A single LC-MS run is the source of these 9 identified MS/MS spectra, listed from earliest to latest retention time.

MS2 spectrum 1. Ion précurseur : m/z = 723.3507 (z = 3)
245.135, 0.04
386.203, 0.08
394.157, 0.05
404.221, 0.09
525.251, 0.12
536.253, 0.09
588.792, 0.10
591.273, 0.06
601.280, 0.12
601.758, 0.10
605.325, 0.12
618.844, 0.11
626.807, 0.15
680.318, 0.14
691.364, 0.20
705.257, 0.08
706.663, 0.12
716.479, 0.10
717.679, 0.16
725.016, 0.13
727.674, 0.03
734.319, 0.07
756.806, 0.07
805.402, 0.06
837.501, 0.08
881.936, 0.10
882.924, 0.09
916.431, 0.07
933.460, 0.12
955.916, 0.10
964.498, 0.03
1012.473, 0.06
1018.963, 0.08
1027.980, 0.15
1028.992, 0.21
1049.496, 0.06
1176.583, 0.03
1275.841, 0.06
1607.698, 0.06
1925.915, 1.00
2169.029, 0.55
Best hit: IEYETNEIKDQNSSLQEK
Posterior probability: 90%
Next best: -
Peak labels:
245.135, 0.04 (?)
386.203, 0.08 (y3-H2O)
394.157, 0.05 (?)
404.221, 0.09 (y3)
525.251, 0.12 (?)
536.253, 0.09 (?)
588.792, 0.10 (y10 2+)
591.273, 0.06 (?)
601.280, 0.12 (?)
601.758, 0.10 (?)
605.325, 0.12 (?)
618.844, 0.11 (?)
626.807, 0.15 (?)
680.318, 0.14 (?)
691.364, 0.20 (y6)
705.257, 0.08 (?)
706.663, 0.12 (?)
716.479, 0.10 (?)
717.679, 0.16 (prec-NH3 3+)
725.016, 0.13 (?)
727.674, 0.03 (?)
734.319, 0.07 (?)
756.806, 0.07 (?)
805.402, 0.06 (y7)
837.501, 0.08 (?)
881.936, 0.10 (y15 2+)
882.924, 0.09 (b15 2+)
916.431, 0.07 (y8-NH3)
933.460, 0.12 (y8)
955.916, 0.10 (?)
964.498, 0.03 (?)
1012.473, 0.06 (?)
1018.963, 0.08 (y17-H2O 2+)
1027.980, 0.15 (y17 2+)
1028.992, 0.21 (?)
1049.496, 0.06 (?)
1176.583, 0.03 (y10)
1275.841, 0.06 (?)
1607.698, 0.06 (?)
1925.915, 1.00 (y16)
2169.029, 0.55 (?)

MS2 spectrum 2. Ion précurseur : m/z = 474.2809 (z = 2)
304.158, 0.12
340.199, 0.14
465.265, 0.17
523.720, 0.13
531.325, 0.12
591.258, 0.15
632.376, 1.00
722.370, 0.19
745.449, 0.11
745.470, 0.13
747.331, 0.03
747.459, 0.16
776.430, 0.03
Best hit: TTLESRLK
Posterior probability: 90%
Next best: -
Peak labels:
304.158, 0.12 (?)
340.199, 0.14 (?)
465.265, 0.17 (?)
523.720, 0.13 (?)
531.325, 0.12 (?)
591.258, 0.15 (?)
632.376, 1.00 (y5)
722.370, 0.19 (?)
745.449, 0.11 (y6)
745.470, 0.13 (?)
747.331, 0.03 (?)
747.459, 0.16 (?)
776.430, 0.03 (?)

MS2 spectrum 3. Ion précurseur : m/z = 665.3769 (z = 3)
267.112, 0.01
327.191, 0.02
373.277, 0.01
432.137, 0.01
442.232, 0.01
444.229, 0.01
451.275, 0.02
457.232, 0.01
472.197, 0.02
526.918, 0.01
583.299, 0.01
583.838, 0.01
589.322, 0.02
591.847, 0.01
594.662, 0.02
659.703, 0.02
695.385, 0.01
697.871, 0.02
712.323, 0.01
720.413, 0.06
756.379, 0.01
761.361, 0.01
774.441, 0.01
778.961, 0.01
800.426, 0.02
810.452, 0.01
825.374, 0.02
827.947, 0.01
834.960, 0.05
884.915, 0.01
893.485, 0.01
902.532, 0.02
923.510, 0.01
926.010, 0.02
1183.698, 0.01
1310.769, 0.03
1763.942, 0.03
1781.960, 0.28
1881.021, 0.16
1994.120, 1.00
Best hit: IVNDLEKPSPKGDEVLLK
Posterior probability: 90%
Next best: -
Peak labels:
267.112, 0.01 (?)
327.191, 0.02 (?)
373.277, 0.01 (y3)
432.137, 0.01 (?)
442.232, 0.01 (b4)
444.229, 0.01 (?)
451.275, 0.02 (y8 2+)
457.232, 0.01 (int. DEVL)
472.197, 0.02 (?)
526.918, 0.01 (?)
583.299, 0.01 (?)
583.838, 0.01 (?)
589.322, 0.02 (?)
591.847, 0.01 (y11 2+)
594.662, 0.02 (y16 3+)
659.703, 0.02 (prec-NH3 3+)
695.385, 0.01 (?)
697.871, 0.02 (?)
712.323, 0.01 (?)
720.413, 0.06 (y13 2+)
756.379, 0.01 (?)
761.361, 0.01 (?)
774.441, 0.01 (?)
778.961, 0.01 (?)
800.426, 0.02 (?)
810.452, 0.01 (?)
825.374, 0.02 (?)
827.947, 0.01 (?)
834.960, 0.05 (?)
884.915, 0.01 (?)
893.485, 0.01 (?)
902.532, 0.02 (?)
923.510, 0.01 (?)
926.010, 0.02 (?)
1183.698, 0.01 (?)
1310.769, 0.03 (y12)
1763.942, 0.03 (y16-H2O)
1781.960, 0.28 (y16)
1881.021, 0.16 (y17)
1994.120, 1.00 (prec)

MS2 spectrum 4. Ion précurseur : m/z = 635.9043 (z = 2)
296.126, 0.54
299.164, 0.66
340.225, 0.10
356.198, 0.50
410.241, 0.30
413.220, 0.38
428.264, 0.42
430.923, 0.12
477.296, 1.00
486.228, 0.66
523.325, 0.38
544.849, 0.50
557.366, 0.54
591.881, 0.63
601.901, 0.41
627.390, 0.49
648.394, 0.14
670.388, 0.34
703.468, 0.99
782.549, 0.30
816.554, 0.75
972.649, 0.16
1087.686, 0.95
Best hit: ALNGVILITTKK
Posterior probability: 90%
Next best: -
Peak labels:
296.126, 0.54 (?)
299.164, 0.66 (?)
340.225, 0.10 (?)
356.198, 0.50 (b4)
410.241, 0.30 (?)
413.220, 0.38 (?)
428.264, 0.42 (?)
430.923, 0.12 (?)
477.296, 1.00 (y4)
486.228, 0.66 (?)
523.325, 0.38 (?)
544.849, 0.50 (?)
557.366, 0.54 (?)
591.881, 0.63 (y11-NH3 2+)
601.901, 0.41 (?)
627.390, 0.49 (prec-NH3 2+)
648.394, 0.14 (?)
670.388, 0.34 (?)
703.468, 0.99 (y6)
782.549, 0.30 (?)
816.554, 0.75 (y7)
972.649, 0.16 (y9)
1087.686, 0.95 (?)

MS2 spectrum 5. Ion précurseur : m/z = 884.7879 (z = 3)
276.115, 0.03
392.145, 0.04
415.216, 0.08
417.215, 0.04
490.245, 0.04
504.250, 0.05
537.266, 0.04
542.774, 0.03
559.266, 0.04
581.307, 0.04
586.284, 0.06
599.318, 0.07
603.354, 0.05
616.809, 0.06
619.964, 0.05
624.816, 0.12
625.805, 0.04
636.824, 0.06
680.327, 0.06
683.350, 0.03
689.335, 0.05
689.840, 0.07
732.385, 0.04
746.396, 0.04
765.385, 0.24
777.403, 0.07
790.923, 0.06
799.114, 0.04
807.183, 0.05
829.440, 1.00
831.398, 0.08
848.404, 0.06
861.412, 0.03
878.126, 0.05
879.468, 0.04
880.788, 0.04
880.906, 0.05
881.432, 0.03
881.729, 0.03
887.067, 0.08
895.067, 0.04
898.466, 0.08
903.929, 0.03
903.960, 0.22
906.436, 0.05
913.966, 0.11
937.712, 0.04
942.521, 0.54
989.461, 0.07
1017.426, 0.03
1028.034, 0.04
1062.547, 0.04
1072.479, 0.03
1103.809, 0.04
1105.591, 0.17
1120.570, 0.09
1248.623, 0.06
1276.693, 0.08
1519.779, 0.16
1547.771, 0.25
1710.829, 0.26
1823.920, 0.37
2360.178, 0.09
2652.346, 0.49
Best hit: ENKNIYSGTIQEGIYLPEGGTIQK
Posterior probability: 90%
Next best: -
Peak labels:
276.115, 0.03 (?)
392.145, 0.04 (?)
415.216, 0.08 (?)
417.215, 0.04 (?)
490.245, 0.04 (?)
504.250, 0.05 (b9 2+)
537.266, 0.04 (?)
542.774, 0.03 (?)
559.266, 0.04 (?)
581.307, 0.04 (b5-H2O)
586.284, 0.06 (?)
599.318, 0.07 (b5)
603.354, 0.05 (y6)
616.809, 0.06 (?)
619.964, 0.05 (?)
624.816, 0.12 (b11 2+)
625.805, 0.04 (?)
636.824, 0.06 (?)
680.327, 0.06 (b12-H2O 2+)
683.350, 0.03 (?)
689.335, 0.05 (b12 2+)
689.840, 0.07 (b12 2+ isotope)
732.385, 0.04 (y7)
746.396, 0.04 (?)
765.385, 0.24 (b14-H2O 2+)
777.403, 0.07 (?)
790.923, 0.06 (?)
799.114, 0.04 (?)
807.183, 0.05 (?)
829.440, 1.00 (y8)
831.398, 0.08 (b7-H2O)
848.404, 0.06 (?)
861.412, 0.03 (?)
878.126, 0.05 (?)
879.468, 0.04 (?)
880.788, 0.04 (?)
880.906, 0.05 (?)
881.432, 0.03 (?)
881.729, 0.03 (?)
887.067, 0.08 (?)
895.067, 0.04 (?)
898.466, 0.08 (?)
903.929, 0.03 (?)
903.960, 0.22 (b16-NH3 2+)
906.436, 0.05 (b8)
913.966, 0.11 (?)
937.712, 0.04 (?)
942.521, 0.54 (y9)
989.461, 0.07 (b9-H2O)
1017.426, 0.03 (?)
1028.034, 0.04 (?)
1062.547, 0.04 (?)
1072.479, 0.03 (?)
1103.809, 0.04 (?)
1105.591, 0.17 (y10)
1120.570, 0.09 (b10)
1248.623, 0.06 (b11)
1276.693, 0.08 (?)
1519.779, 0.16 (a14)
1547.771, 0.25 (b14)
1710.829, 0.26 (b15)
1823.920, 0.37 (b16)
2360.178, 0.09 (b22-H2O)
2652.346, 0.49 (prec)

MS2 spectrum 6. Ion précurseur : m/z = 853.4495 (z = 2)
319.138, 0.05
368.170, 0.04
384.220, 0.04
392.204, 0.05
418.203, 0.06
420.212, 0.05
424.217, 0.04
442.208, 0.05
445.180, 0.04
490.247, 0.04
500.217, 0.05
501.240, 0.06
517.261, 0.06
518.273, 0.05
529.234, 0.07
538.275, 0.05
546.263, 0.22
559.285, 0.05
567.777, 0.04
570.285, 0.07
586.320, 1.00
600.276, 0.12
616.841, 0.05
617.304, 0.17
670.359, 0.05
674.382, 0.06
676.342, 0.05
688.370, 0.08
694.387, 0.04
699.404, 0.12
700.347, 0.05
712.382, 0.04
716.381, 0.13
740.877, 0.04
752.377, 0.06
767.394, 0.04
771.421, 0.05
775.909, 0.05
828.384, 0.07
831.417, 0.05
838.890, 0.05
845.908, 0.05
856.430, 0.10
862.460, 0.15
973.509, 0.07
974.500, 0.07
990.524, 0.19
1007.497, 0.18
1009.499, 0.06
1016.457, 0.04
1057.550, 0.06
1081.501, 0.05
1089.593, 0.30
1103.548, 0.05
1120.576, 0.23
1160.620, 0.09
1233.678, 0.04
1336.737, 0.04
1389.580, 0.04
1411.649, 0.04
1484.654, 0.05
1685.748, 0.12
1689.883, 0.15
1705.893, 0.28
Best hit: GVQNFAVQYIPENVK
Posterior probability: 90%
Next best: -
Peak labels:
319.138, 0.05 (?)
368.170, 0.04 (?)
384.220, 0.04 (?)
392.204, 0.05 (?)
418.203, 0.06 (?)
420.212, 0.05 (?)
424.217, 0.04 (?)
442.208, 0.05 (?)
445.180, 0.04 (?)
490.247, 0.04 (?)
500.217, 0.05 (?)
501.240, 0.06 (?)
517.261, 0.06 (?)
518.273, 0.05 (a5)
529.234, 0.07 (b5-NH3)
538.275, 0.05 (?)
546.263, 0.22 (b5)
559.285, 0.05 (?)
567.777, 0.04 (?)
570.285, 0.07 (?)
586.320, 1.00 (y5)
600.276, 0.12 (b6-NH3)
616.841, 0.05 (?)
617.304, 0.17 (b6)
670.359, 0.05 (?)
674.382, 0.06 (?)
676.342, 0.05 (?)
688.370, 0.08 (?)
694.387, 0.04 (?)
699.404, 0.12 (y6)
700.347, 0.05 (?)
712.382, 0.04 (?)
716.381, 0.13 (?)
740.877, 0.04 (?)
752.377, 0.06 (?)
767.394, 0.04 (?)
771.421, 0.05 (?)
775.909, 0.05 (?)
828.384, 0.07 (?)
831.417, 0.05 (?)
838.890, 0.05 (?)
845.908, 0.05 (?)
856.430, 0.10 (?)
862.460, 0.15 (y7)
973.509, 0.07 (?)
974.500, 0.07 (?)
990.524, 0.19 (y8)
1007.497, 0.18 (b9)
1009.499, 0.06 (?)
1016.457, 0.04 (?)
1057.550, 0.06 (?)
1081.501, 0.05 (?)
1089.593, 0.30 (y9)
1103.548, 0.05 (b10-NH3)
1120.576, 0.23 (b10)
1160.620, 0.09 (y10)
1233.678, 0.04 (?)
1336.737, 0.04 (?)
1389.580, 0.04 (?)
1411.649, 0.04 (?)
1484.654, 0.05 (?)
1685.748, 0.12 (?)
1689.883, 0.15 (?)
1705.893, 0.28 (prec)

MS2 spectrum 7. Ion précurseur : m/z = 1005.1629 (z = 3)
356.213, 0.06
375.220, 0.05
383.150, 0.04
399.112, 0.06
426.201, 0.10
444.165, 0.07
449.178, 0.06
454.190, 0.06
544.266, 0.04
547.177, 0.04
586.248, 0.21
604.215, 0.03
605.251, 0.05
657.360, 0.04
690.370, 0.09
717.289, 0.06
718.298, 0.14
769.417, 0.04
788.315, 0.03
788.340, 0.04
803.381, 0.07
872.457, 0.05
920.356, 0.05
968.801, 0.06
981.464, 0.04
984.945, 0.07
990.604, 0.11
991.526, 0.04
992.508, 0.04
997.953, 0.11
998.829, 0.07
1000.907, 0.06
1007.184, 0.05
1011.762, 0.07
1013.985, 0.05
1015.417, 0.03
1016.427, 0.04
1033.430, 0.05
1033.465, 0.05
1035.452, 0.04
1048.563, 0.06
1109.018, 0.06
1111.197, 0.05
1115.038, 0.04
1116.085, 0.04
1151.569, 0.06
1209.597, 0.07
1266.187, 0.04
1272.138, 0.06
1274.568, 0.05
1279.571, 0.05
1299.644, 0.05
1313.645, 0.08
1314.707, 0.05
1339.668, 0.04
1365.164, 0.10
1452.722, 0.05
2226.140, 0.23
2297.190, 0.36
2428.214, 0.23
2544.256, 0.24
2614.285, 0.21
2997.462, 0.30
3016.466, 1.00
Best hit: LGDNADMAMIELVDFNELYNGGKKEVK
Posterior probability: 90%
Next best: -
Peak labels:
356.213, 0.06 (?)
375.220, 0.05 (y3)
383.150, 0.04 (b4-NH3)
399.112, 0.06 (?)
426.201, 0.10 (?)
444.165, 0.07 (?)
449.178, 0.06 (?)
454.190, 0.06 (b5-NH3)
544.266, 0.04 (?)
547.177, 0.04 (?)
586.248, 0.21 (b6)
604.215, 0.03 (?)
605.251, 0.05 (?)
657.360, 0.04 (?)
690.370, 0.09 (?)
717.289, 0.06 (b7)
718.298, 0.14 (?)
769.417, 0.04 (?)
788.315, 0.03 (b8)
788.340, 0.04 (?)
803.381, 0.07 (?)
872.457, 0.05 (?)
920.356, 0.05 (?)
968.801, 0.06 (?)
981.464, 0.04 (?)
984.945, 0.07 (?)
990.604, 0.11 (?)
991.526, 0.04 (y17 2+)
992.508, 0.04 (?)
997.953, 0.11 (?)
998.829, 0.07 (?)
1000.907, 0.06 (?)
1007.184, 0.05 (?)
1011.762, 0.07 (?)
1013.985, 0.05 (?)
1015.417, 0.03 (b10-NH3)
1016.427, 0.04 (b10-NH3 isotope)
1033.430, 0.05 (?)
1033.465, 0.05 (?)
1035.452, 0.04 (?)
1048.563, 0.06 (?)
1109.018, 0.06 (?)
1111.197, 0.05 (?)
1115.038, 0.04 (?)
1116.085, 0.04 (?)
1151.569, 0.06 (?)
1209.597, 0.07 (?)
1266.187, 0.04 (?)
1272.138, 0.06 (y22 2+)
1274.568, 0.05 (b12)
1279.571, 0.05 (?)
1299.644, 0.05 (?)
1313.645, 0.08 (?)
1314.707, 0.05 (?)
1339.668, 0.04 (?)
1365.164, 0.10 (?)
1452.722, 0.05 (?)
2226.140, 0.23 (y19)
2297.190, 0.36 (y20)
2428.214, 0.23 (y21)
2544.256, 0.24 (?)
2614.285, 0.21 (y23)
2997.462, 0.30 (?)
3016.466, 1.00 (?)

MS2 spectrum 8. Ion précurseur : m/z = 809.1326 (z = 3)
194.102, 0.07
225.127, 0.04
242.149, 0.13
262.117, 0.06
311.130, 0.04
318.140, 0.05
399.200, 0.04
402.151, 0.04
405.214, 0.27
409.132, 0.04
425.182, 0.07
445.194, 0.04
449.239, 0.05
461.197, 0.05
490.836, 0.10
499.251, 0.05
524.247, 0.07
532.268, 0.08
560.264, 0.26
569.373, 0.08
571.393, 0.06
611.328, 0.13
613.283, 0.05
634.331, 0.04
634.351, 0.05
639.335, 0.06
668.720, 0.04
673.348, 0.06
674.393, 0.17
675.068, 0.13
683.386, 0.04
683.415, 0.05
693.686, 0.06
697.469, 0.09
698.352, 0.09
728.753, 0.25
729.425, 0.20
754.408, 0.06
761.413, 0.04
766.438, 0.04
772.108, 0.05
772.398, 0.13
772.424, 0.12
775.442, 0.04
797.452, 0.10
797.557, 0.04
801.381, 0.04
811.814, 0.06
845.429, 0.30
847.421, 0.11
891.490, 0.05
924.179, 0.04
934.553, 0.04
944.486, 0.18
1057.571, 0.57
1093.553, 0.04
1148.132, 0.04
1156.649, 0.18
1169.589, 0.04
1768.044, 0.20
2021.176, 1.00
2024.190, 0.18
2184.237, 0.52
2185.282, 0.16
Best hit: IQYPGVANSISSDLALVKPIAIR
Posterior probability: 90%
Next best: -
Peak labels:
194.102, 0.07 (?)
225.127, 0.04 (b2-NH3)
242.149, 0.13 (b2)
262.117, 0.06 (?)
311.130, 0.04 (?)
318.140, 0.05 (?)
399.200, 0.04 (?)
402.151, 0.04 (?)
405.214, 0.27 (b3)
409.132, 0.04 (?)
425.182, 0.07 (?)
445.194, 0.04 (?)
449.239, 0.05 (?)
461.197, 0.05 (?)
490.836, 0.10 (y9 2+)
499.251, 0.05 (?)
524.247, 0.07 (?)
532.268, 0.08 (?)
560.264, 0.26 (?)
569.373, 0.08 (y5)
571.393, 0.06 (?)
611.328, 0.13 (?)
613.283, 0.05 (?)
634.331, 0.04 (?)
634.351, 0.05 (?)
639.335, 0.06 (?)
668.720, 0.04 (?)
673.348, 0.06 (?)
674.393, 0.17 (y20 3+)
675.068, 0.13 (?)
683.386, 0.04 (?)
683.415, 0.05 (y13-NH3 2+)
693.686, 0.06 (?)
697.469, 0.09 (y6)
698.352, 0.09 (?)
728.753, 0.25 (y21 3+)
729.425, 0.20 (?)
754.408, 0.06 (?)
761.413, 0.04 (?)
766.438, 0.04 (?)
772.108, 0.05 (?)
772.398, 0.13 (?)
772.424, 0.12 (?)
775.442, 0.04 (?)
797.452, 0.10 (?)
797.557, 0.04 (?)
801.381, 0.04 (?)
811.814, 0.06 (?)
845.429, 0.30 (?)
847.421, 0.11 (?)
891.490, 0.05 (?)
924.179, 0.04 (?)
934.553, 0.04 (?)
944.486, 0.18 (?)
1057.571, 0.57 (?)
1093.553, 0.04 (?)
1148.132, 0.04 (y22-NH3 2+)
1156.649, 0.18 (y22 2+)
1169.589, 0.04 (?)
1768.044, 0.20 (y17)
2021.176, 1.00 (y20)
2024.190, 0.18 (?)
2184.237, 0.52 (y21)
2185.282, 0.16 (?)
Looks chimeric with: ASSSQVLVFSYIGMK (2+), giving b5 461.197 | b6 560.264 | b7 673.348 | y6 698.352 | b8 772.424 | y8 944.486 | y9 1057.571 | b11 1169.589

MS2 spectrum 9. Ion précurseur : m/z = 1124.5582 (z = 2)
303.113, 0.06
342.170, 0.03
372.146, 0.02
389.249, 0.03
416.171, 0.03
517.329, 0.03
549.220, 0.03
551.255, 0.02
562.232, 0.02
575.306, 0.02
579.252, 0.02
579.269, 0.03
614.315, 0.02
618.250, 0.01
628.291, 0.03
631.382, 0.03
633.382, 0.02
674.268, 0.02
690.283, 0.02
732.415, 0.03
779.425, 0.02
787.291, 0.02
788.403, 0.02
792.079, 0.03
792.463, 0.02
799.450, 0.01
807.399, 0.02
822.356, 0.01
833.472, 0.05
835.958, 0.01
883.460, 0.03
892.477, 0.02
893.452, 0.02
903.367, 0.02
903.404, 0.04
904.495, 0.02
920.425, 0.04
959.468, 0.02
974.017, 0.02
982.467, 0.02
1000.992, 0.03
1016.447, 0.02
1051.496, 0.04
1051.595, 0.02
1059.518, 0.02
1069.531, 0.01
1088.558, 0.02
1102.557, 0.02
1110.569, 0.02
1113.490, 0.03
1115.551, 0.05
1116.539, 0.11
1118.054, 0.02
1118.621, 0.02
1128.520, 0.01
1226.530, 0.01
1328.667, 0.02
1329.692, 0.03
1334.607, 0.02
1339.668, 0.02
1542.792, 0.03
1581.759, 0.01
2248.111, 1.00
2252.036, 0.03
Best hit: MNGYLQNVFNYATTNTGVLK
Posterior probability: 90%
Next best: -
Peak labels:
303.113, 0.06 (b3)
342.170, 0.03 (?)
372.146, 0.02 (?)
389.249, 0.03 (?)
416.171, 0.03 (?)
517.329, 0.03 (y5)
549.220, 0.03 (?)
551.255, 0.02 (a5)
562.232, 0.02 (b5-NH3)
575.306, 0.02 (?)
579.252, 0.02 (b5)
579.269, 0.03 (?)
614.315, 0.02 (?)
618.250, 0.01 (?)
628.291, 0.03 (?)
631.382, 0.03 (y6)
633.382, 0.02 (?)
674.268, 0.02 (?)
690.283, 0.02 (b6-NH3)
732.415, 0.03 (y7)
779.425, 0.02 (?)
787.291, 0.02 (?)
788.403, 0.02 (?)
792.079, 0.03 (?)
792.463, 0.02 (?)
799.450, 0.01 (?)
807.399, 0.02 (?)
822.356, 0.01 (?)
833.472, 0.05 (y8)
835.958, 0.01 (?)
883.460, 0.03 (y16-NH3 2+)
892.477, 0.02 (?)
893.452, 0.02 (?)
903.367, 0.02 (?)
903.404, 0.04 (b8-NH3)
904.495, 0.02 (y9)
920.425, 0.04 (b8)
959.468, 0.02 (?)
974.017, 0.02 (?)
982.467, 0.02 (?)
1000.992, 0.03 (?)
1016.447, 0.02 (?)
1051.496, 0.04 (?)
1051.595, 0.02 (?)
1059.518, 0.02 (?)
1069.531, 0.01 (?)
1088.558, 0.02 (?)
1102.557, 0.02 (?)
1110.569, 0.02 (?)
1113.490, 0.03 (?)
1115.551, 0.05 (prec-H2O 2+)
1116.539, 0.11 (?)
1118.054, 0.02 (?)
1118.621, 0.02 (?)
1128.520, 0.01 (?)
1226.530, 0.01 (?)
1328.667, 0.02 (y12)
1329.692, 0.03 (?)
1334.607, 0.02 (?)
1339.668, 0.02 (?)
1542.792, 0.03 (?)
1581.759, 0.01 (?)
2248.111, 1.00 (?)
2252.036, 0.03 (?)

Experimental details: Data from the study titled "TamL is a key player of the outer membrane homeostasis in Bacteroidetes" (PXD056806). Sample origin: Flavobacterium johnsoniae. The study asks what the TamA-like lipoprotein TamL does in the Bacteroidota Flavobacterium johnsoniae, using an IPTG-controlled TamL depletion strain. Cells were grown with IPTG (TamL expressed) or without it (TamL depleted), and outer membrane fractions and outer membrane vesicles were compared by label-free proteomics, with lipidomics and pull-downs as further analyses. Sample details: medium: CYE medium. Proteolytic enzyme: trypsin. The spectra were recorded on timsTOF Pro.